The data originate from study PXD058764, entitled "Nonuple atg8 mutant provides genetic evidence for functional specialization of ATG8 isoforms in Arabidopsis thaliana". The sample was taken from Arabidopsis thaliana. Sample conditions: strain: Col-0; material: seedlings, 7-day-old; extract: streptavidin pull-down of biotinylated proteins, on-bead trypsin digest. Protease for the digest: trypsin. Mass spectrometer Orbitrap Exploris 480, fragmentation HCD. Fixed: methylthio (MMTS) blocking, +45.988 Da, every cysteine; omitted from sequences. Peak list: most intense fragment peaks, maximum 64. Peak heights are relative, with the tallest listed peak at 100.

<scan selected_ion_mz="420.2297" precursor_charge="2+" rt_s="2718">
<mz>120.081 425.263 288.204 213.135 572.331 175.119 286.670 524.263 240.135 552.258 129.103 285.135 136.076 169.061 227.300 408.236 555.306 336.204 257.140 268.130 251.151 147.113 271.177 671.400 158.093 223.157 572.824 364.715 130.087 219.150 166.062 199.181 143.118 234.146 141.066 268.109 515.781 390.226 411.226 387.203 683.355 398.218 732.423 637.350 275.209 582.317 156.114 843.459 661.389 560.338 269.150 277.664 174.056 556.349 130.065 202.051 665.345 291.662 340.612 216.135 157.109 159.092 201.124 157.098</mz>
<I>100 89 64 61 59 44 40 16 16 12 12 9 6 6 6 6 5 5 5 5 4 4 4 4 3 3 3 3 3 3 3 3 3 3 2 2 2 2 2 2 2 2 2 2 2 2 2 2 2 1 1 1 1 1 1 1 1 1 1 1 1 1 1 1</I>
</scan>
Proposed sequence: (-18.01)-EGVFHLR
Certainty: 0.90
Formula: C39H58N12O9; Precursor error: -0.1 ppm; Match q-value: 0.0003; Observed mass: 838.445 Da
Fragment assignments:
immonium F: 120.081
internal GV-28: 129.103
a2: 141.066
internal GV: 157.098
y1-18: 157.109
y1-17: 158.093
b2: 169.061
y1: 175.119
internal HL-28: 223.157
a3: 240.135
internal HL: 251.151
internal FH-28: 257.140
b3: 268.130
y2-17: 271.177
internal FH: 285.135
y4(2+): 286.670
y2: 288.204
y5(2+): 336.204
y6(2+): 364.715
internal FHL: 398.218
y3-17: 408.236
p-18(2+): 411.226
y3: 425.263
a5: 524.263
b5: 552.258
y4-17: 555.306
y4: 572.331
a6: 637.350
b6: 665.345
y5: 671.400